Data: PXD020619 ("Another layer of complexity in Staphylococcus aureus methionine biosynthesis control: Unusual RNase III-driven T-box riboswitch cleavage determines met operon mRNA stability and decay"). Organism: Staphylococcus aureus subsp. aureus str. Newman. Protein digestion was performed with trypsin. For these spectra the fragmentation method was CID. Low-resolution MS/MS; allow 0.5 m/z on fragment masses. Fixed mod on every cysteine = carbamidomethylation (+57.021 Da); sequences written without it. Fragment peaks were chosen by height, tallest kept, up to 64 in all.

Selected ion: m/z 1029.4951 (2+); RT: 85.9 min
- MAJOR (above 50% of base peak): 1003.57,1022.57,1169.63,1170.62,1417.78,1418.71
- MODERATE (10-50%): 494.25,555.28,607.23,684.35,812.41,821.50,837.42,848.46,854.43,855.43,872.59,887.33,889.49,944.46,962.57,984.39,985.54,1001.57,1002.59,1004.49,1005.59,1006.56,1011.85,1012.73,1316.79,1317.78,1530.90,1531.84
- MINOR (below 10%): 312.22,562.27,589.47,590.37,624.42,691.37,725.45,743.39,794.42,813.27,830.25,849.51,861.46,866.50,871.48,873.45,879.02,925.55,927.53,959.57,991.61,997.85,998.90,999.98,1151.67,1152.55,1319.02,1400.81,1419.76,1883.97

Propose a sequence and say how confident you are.
GNNNQITFFPLQENEHR, 0.99

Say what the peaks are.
{"y2": 312.22, "y4": 555.28, "b6-NH3": 624.42, "y5": 684.35, "b7-NH3": 725.45, "y6-H2O": 794.42, "y6": 812.41, "y6 iso1": 813.27, "y13++": 830.25, "a8": 861.46, "b8-H2O": 871.48, "b8-NH3": 872.59, "b8-NH3 iso1": 873.45, "y14++": 887.33, "b8": 889.49, "y7": 925.55, "y15++": 944.46, "y8-NH3": 1005.59, "y8-NH3 iso1": 1006.56, "y8": 1022.57, "y9-H2O": 1151.67, "y9-NH3": 1152.55, "y9": 1169.63, "y9 iso1": 1170.62, "y10": 1316.79, "y10 iso1": 1317.78, "y11-NH3": 1400.81, "y11": 1417.78, "y11 iso1": 1418.71, "y12": 1530.90, "y12 iso1": 1531.84, "b16": 1883.97}

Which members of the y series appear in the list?
y2, y4, y5, y6, y7, y8, y9, y10, y11, y12, y13, y14 and y15.

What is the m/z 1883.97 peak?
The annotation at m/z 1883.97 is b16, which stands for the first 16 residues (GNNNQITFFPLQENEH), charge 1+.

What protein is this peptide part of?
N5-carboxyaminoimidazole ribonucleotide synthase (purK, Q99V32), residues 199 to 215.

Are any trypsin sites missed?
Zero.